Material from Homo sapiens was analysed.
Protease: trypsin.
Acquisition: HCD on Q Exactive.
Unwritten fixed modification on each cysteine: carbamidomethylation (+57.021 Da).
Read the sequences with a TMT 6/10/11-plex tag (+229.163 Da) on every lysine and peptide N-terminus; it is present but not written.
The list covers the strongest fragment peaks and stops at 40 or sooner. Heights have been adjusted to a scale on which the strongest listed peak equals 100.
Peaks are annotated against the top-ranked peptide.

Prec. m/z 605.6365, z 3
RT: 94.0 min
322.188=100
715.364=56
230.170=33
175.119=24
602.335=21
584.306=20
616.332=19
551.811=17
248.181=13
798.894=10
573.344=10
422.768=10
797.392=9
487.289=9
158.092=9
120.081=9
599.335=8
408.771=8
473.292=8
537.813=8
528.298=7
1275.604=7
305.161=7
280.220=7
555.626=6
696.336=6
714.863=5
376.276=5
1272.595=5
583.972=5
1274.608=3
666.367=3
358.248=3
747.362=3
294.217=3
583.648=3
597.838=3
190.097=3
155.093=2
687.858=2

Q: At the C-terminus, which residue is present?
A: Arginine (R).

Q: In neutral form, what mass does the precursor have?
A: The value is 1813.888 Da, the product of (m/z − 1.00728) and 3.

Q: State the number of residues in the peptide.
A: A total of 10 residues.

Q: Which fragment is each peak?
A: y1 at 175.119, y2 at 322.188, b1(2+) at 294.217, b2(2+) at 358.248, b3(2+) at 422.768, b4(2+) at 487.289, b5(2+) at 551.811, b6(2+) at 616.332, b8(2+) at 747.362, y1-NH3 at 158.092, y2-NH3 at 305.161, parent-CH4SO(3+) at 584.306, immonium F at 120.081, whole tag at 230.170

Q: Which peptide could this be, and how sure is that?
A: KQEEEEM(+15.99)DFR
Assignment confidence: 99%
Alternatives: -

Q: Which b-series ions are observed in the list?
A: b1, b2, b3, b4, b5, b6 and b8.

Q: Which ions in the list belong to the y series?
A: y1 and y2.

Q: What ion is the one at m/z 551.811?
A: m/z: 551.811 | Ion: b5(2+) | Description: the first 5 residues (KQEEE), charge 2+

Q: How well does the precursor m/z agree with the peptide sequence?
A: Calc. m/z 605.6380, error -2.5 ppm.